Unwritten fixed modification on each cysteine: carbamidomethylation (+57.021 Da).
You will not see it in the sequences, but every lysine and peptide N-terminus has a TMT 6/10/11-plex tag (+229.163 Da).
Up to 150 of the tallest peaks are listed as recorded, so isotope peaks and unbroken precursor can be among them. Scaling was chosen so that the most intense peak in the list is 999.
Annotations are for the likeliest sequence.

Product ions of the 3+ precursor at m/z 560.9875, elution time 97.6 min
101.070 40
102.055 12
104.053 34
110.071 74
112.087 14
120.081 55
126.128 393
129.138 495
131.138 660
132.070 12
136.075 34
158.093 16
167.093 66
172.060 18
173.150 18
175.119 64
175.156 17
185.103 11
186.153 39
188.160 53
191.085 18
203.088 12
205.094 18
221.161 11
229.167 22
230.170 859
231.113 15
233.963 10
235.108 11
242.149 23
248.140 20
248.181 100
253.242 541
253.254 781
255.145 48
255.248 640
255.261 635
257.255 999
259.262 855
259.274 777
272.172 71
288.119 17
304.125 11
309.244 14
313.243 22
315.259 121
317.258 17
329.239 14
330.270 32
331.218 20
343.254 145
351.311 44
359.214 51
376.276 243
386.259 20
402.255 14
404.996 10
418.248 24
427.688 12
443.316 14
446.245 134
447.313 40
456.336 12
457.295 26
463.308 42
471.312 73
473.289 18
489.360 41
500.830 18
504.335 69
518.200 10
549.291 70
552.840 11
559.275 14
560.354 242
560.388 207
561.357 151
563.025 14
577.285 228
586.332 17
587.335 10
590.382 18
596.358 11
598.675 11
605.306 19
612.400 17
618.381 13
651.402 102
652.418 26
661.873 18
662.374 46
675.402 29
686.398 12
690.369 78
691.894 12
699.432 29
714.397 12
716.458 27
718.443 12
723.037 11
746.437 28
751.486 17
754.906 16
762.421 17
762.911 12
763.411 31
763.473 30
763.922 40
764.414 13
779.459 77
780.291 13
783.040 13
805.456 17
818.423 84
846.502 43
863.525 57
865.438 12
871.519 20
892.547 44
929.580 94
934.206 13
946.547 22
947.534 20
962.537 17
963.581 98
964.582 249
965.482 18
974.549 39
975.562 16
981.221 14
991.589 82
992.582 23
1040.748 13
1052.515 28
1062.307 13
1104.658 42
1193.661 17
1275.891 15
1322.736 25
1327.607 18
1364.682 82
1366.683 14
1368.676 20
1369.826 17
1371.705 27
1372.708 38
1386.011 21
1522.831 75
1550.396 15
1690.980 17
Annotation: y1 +R 175.119 | y2 +P 272.172 | y4 +SK 716.458 | y5 +F 863.525 | y6 +Q 991.589 | y7 +I 1104.658 | y7++ 552.840 | y9 +SM 1322.736 | y9++ 661.873 | b1 +E 359.214 | b2 +S 446.245 | b3 +M 577.285 | b4 +I 690.369 | b5 +Q 818.423 | b6 +F 965.482 | b7 +S 1052.515 | y1-NH3 158.093 | y2-NH3 255.145 | y3-NH3 612.400 | y4-NH3 699.432 | y5-NH3 846.502 | y6-NH3 974.549 | b3-H2O 559.275 | a1 331.218 | a2 418.248 | a3 549.291 | a4 662.374 | Q immonium 101.070 | E immonium 102.055 | M immonium 104.053 | R-NH3 immonium 112.087 | F immonium 120.081 | tag ion 230.170 | tag reporter 126.128 | tag reporter 129.138 | tag reporter 131.138
Top hit: ESMIQFSKPR (fairly confident, 90%)
Modified residues: only the fixed ones; Monoisotopic mass: 1679.9435 Da; Mass error: -1.7 ppm; Explained intensity: 30%; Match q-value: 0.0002; Species: Mytilus galloprovincialis; Neutral mass: 1679.941 Da; Residues the ladder does not order: none

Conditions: The analysed material came from Mytilus galloprovincialis. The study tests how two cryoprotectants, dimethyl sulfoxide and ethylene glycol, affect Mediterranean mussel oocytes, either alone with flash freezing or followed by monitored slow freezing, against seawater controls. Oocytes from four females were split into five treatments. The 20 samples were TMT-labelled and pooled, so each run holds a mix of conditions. Sample conditions: material: oocytes; multiplexed conditions: seawater control, DMSO 1.5 M, ethylene glycol 1.5 M, each cryoprotectant with flash freezing or monitored slow freezing; fraction: 7. Enzymatic digestion was performed using trypsin. The experiment used LTQ Orbitrap Elite as its mass spectrometer.